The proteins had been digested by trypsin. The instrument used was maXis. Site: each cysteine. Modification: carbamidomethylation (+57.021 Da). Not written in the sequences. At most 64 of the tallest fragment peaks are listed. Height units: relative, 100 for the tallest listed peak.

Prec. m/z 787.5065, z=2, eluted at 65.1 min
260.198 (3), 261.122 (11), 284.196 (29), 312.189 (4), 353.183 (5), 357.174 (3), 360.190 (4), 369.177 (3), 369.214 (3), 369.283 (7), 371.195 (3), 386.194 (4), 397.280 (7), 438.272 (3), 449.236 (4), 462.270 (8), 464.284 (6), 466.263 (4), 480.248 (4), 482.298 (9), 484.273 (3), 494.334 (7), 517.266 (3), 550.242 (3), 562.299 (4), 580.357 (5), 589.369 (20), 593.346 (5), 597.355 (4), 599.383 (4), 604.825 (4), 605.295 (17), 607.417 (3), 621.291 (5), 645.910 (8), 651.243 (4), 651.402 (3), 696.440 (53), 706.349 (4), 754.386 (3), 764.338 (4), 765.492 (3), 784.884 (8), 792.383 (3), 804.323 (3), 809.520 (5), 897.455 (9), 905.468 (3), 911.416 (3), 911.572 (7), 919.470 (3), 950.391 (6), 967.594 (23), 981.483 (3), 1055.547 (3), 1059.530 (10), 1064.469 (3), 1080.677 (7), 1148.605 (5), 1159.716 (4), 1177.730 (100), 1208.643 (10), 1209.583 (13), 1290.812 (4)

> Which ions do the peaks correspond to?
599.383,y5
696.440,y6 +P
809.520,y7 +I
967.594,y9 +GT
1080.677,y10 +I
1177.730,y11 +P
589.369,y11(2+)
1290.812,y12 +L
645.910,y12(2+)
284.196,b3 +IAV
397.280,b4 +L
494.334,b5 +P
607.417,b6 +I
765.492,b8 +GT
1159.716,y11-H2O
580.357,y11-H2O(2+)
369.283,a4
312.189,int. TIP
369.214,int. PIGT
482.298,int. PIGTI

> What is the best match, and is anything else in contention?
IAVLPIGTIPPTLLR [0.99]